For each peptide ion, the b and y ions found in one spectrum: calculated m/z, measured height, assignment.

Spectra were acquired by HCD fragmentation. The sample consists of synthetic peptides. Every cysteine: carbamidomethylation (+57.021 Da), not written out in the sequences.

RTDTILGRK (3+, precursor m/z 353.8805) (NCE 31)
147.11	10% y1
237.16	12% y4^2+
258.16	4% b2
360.24	52% y3
373.18	61% b3
473.32	100% y4
474.23	93% b4
586.40	5% y5
587.31	21% b5

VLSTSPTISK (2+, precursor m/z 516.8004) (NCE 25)
213.16	51% b2
234.14	3% y2
300.19	5% b3
410.72	2% y8^2+
467.27	3% y9^2+
545.33	8% y5
632.36	8% y6
733.41	11% y7
820.44	100% y8
933.53	7% y9

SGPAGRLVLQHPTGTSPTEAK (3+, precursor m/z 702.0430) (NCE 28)
218.15	25% y2
494.75	62% y10^2+
558.82	62% b11^2+
563.28	25% y11^2+
790.39	12% y8
891.44	25% y9
943.99	50% b19^2+
979.57	75% b10
988.49	100% y10
1116.63	38% b11

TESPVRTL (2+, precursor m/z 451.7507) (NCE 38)
132.10	6% y1
231.10	40% b2
233.15	3% y2
293.19	23% y5^2+
318.13	3% b3
389.25	13% y3
488.32	23% y4
585.37	63% y5
672.40	100% y6
801.45	7% y7

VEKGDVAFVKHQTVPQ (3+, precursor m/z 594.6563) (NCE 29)
147.08	11% y1
229.12	5% b2
244.13	100% y2
343.20	2% y3
529.26	2% b5
628.33	2% b6
669.86	1% b12^2+
699.37	2% b7
713.38	1% y13^2+
720.39	5% b13^2+
769.92	17% b14^2+
777.43	2% y14^2+
846.44	1% b8
945.50	1% b9

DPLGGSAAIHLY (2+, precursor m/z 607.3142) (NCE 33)
182.08	5% y1
213.09	76% b2
295.17	10% y2
326.17	32% b3
383.19	18% b4
432.22	66% y3
440.21	8% b5
460.24	13% b10^2+
516.78	2% b11^2+
527.25	4% b6
545.31	10% y4
549.80	13% y11^2+
598.28	4% b7
616.35	11% y5
669.32	11% b8
687.38	9% y6
774.41	9% y7
782.40	10% b9
831.44	23% y8
888.46	100% y9
919.46	3% b10
1001.54	28% y10

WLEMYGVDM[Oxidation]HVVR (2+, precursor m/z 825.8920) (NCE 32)
175.12	45% y1
274.19	24% y2
300.17	94% b2
373.26	15% y3
429.21	80% b3
464.74	21% y8^2+
510.31	14% y4
546.27	30% y9^2+
611.79	10% y10^2+
657.35	30% y5
772.38	33% y6
871.45	19% y7
928.47	100% y8
1091.53	61% y9
1222.57	56% y10
1351.61	57% y11

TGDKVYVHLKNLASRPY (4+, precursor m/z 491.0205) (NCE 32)
159.08	11% b2
182.08	5% y1
274.10	5% b3
279.13	16% y2
297.16	3% y5^2+
332.67	1% b6^2+
353.70	1% y6^2+
382.20	2% b7^2+
400.23	12% y10^3+
402.20	6% b4
419.23	4% b11^3+
433.25	3% y11^3+
435.24	5% y3
450.73	14% b8^2+
456.93	11% b12^3+
474.77	6% y8^2+
480.61	4% b13^3+
501.27	9% b5
507.27	4% b9^2+
522.27	100% y4
531.31	6% y9^2+
561.65	1% b15^3+
563.33	3% y14^3+
571.32	6% b10^2+
593.30	48% y5
599.84	14% y10^2+
601.67	2% y15^3+
620.68	9% y16^3+
628.34	8% b11^2+
649.37	3% y11^2+
664.33	9% b6
684.89	3% b12^2+
706.39	8% y6
730.90	6% y12^2+
763.40	6% b7
780.44	4% y13^2+
820.43	7% y7
900.46	1% b8
948.53	4% y8
1013.54	1% b9
1061.61	1% y9

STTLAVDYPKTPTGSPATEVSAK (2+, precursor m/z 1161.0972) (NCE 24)
305.18	20% y3
403.22	10% b4
404.25	33% y4
474.26	34% b5
573.32	23% b6
634.34	13% y6
688.35	47% b7
735.89	13% y15^2+
802.43	22% y8
817.43	49% y16^2+
851.41	26% b8
874.94	18% y17^2+
924.47	20% y18^2+
959.99	18% y19^2+
1047.53	13% y11
1144.58	76% y12
1177.61	46% b11
1245.63	34% y13
1470.78	100% y15
1519.76	20% b15
1633.84	48% y16
1748.87	13% y17
1918.98	15% y19